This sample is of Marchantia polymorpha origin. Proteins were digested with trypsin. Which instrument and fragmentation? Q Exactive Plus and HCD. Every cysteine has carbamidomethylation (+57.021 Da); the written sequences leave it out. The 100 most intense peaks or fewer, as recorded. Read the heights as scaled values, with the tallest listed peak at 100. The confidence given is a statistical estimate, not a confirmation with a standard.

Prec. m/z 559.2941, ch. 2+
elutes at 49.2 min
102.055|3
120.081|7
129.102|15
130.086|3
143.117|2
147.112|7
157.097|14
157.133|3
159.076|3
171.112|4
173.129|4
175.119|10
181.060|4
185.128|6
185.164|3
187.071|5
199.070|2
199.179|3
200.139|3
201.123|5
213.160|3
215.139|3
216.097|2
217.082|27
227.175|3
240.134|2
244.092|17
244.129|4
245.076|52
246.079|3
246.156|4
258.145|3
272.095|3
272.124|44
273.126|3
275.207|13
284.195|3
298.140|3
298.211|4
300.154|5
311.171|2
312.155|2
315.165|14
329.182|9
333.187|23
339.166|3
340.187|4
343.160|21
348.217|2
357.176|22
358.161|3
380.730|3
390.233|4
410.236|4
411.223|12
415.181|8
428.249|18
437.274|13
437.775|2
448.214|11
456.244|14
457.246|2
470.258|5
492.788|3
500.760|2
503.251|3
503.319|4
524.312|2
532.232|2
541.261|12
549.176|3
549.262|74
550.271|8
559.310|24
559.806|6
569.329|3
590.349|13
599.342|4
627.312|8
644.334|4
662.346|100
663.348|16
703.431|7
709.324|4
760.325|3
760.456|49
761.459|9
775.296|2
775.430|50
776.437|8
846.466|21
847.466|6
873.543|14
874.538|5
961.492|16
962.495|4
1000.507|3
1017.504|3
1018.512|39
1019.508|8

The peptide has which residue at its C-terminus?
Residue: arginine (R).

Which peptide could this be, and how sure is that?
- VGDALLTDSAR 99%

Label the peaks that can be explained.
175.119 [y1] | 246.156 [y2] | 333.187 [y3] | 448.214 [y4] | 549.262 [y5] | 662.346 [y6] | 775.430 [y7] | 846.466 [y8] | 961.492 [y9] | 1018.512 [y10] | 157.097 [b2] | 272.124 [b3] | 343.160 [b4] | 456.244 [b5] | 569.329 [b6] | 532.232 [y5-17] | 644.334 [y6-18] | 1000.507 [y10-18] | 500.760 [y10-18^2+] | 129.102 [a2] | 244.129 [a3] | 315.165 [a4] | 428.249 [a5] | 157.133 [int AL-28] | 159.076 [int SA] | 185.128 [int AL] | 187.071 [int DA] | 199.070 [int TD-18] | 199.179 [int LL-28] | 215.139 [int LT] | 217.082 [int TD] | 227.175 [int LL] | 244.092 [int GDA] | 298.211 [int ALL] | 300.154 [int DAL] | 357.176 [int GDAL] | 273.126 [b3 isotope] | 457.246 [b5 isotope] | 663.348 [y6 isotope] | 776.437 [y7 isotope] | 847.466 [y8 isotope] | 962.495 [y9 isotope] | 1019.508 [y10 isotope]

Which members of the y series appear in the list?
y1, y2, y3, y4, y5, y6, y7, y8, y9 and y10.

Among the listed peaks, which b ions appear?
b2, b3, b4, b5 and b6.

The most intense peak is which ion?
mz=662.346; ion=y6; description=the last 6 residues (LTDSAR), charge 1+

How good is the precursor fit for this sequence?
A theoretical m/z of 559.2960 puts the error at -3.4 ppm.